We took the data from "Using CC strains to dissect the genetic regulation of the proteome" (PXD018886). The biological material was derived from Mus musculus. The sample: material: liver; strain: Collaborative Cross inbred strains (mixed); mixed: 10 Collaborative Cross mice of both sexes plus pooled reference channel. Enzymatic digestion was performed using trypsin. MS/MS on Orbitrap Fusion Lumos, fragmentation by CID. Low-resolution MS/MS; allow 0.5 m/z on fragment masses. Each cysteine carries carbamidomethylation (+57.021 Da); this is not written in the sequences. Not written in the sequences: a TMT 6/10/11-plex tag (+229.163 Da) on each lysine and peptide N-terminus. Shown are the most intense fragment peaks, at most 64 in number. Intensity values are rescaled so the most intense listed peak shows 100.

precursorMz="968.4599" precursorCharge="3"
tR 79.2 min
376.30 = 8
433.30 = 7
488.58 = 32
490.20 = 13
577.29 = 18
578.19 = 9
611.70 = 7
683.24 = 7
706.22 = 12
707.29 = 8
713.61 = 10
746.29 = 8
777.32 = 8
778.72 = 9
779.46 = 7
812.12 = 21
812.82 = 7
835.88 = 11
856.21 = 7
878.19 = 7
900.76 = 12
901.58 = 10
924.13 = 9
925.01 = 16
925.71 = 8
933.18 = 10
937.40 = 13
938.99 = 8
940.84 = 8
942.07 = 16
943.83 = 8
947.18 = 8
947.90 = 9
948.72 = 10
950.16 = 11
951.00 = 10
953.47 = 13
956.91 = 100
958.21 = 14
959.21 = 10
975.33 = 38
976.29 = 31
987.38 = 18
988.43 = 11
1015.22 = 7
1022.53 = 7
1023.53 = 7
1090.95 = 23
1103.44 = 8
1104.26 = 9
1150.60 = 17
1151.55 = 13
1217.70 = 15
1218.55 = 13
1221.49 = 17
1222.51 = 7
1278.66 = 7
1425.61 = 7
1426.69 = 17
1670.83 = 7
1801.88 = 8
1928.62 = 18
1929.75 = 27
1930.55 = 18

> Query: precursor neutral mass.
Taking the proton mass 1.00728 off the m/z and then multiplying by 3 gives 2902.358 Da.

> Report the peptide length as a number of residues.
Residue count: 22.

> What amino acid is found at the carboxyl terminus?
Lysine (K)

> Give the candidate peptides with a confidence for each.
1. FYFNGEYAGFDEMQPTAESGGK (almost certain)

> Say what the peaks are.
* 376.30 = y1
* 433.30 = y2
* 488.58 = y8^2+
* 490.20 = y3
* 577.29 = y4
* 578.19 = y4 13C
* 706.22 = y5
* 777.32 = y6
* 878.19 = y7
* 900.76 = b13^2+
* 975.33 = y8
* 987.38 = b6
* 988.43 = b6 13C
* 1023.53 = y17^2+
* 1103.44 = y9
* 1150.60 = b7
* 1151.55 = b7 13C
* 1221.49 = b8
* 1222.51 = b8 13C
* 1278.66 = b9
* 1425.61 = b10
* 1928.62 = b14

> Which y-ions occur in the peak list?
y1, y2, y3, y4, y5, y6, y7, y8, y9 and y17.